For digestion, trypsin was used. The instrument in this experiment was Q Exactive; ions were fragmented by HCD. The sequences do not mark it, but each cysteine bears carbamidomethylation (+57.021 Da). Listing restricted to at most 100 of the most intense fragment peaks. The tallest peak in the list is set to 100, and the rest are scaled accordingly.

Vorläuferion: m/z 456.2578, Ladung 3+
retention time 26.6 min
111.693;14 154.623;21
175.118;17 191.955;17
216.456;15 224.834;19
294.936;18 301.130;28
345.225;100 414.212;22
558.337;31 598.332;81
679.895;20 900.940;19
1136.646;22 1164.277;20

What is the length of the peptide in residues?
It contains 12 residues.

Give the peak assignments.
{"y_1": 175.118, "b_2": 301.130, "y_3": 345.225, "b_3": 414.212, "y_5": 558.337, "b_5": 598.332}

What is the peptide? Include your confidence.
  YHLALPNNVAVR, 99%

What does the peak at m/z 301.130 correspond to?
The ion observed at m/z 301.130 is b_2. It represents the first 2 residues (YH), charge 1+.

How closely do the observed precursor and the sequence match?
The error is -0.1 ppm, given a calculated m/z of 456.2578.